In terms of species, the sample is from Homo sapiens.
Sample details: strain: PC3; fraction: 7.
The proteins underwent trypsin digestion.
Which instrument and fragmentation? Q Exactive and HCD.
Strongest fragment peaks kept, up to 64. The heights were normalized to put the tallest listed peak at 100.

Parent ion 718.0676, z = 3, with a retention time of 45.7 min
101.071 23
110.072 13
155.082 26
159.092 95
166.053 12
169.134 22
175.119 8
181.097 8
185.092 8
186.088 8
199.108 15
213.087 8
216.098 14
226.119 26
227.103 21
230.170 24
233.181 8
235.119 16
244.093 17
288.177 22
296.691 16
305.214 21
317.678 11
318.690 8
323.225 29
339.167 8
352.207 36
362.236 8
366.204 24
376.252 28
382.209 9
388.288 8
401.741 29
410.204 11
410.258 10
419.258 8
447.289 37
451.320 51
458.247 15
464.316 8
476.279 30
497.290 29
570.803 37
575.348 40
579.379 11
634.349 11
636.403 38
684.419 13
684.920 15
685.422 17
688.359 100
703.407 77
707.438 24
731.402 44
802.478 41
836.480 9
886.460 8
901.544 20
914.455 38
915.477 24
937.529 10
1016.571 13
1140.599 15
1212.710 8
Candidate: (tmtpro)-AAQQVVDQATEAGQK(tmtpro) [99%]
Mods: a TMTpro tag on the N-terminus and a TMTpro tag on K15
Molecular formula: C79[13C]14H156N22[15N]4O31
Intensity explained: 31%
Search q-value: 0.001
Protein's organism: Homo sapiens
Neutral mass: 2151.181 Da
Assigned peaks: {"imm. Q": 101.071, "whole tag": 305.214, "b1": 376.252, "b2": 447.289, "y1": 451.320, "b3": 575.348, "y2": 579.379, "y3": 636.403, "b4": 703.407, "y4": 707.438, "b5": 802.478, "y5": 836.480, "b6": 901.544, "y6": 937.529, "b7": 1016.571}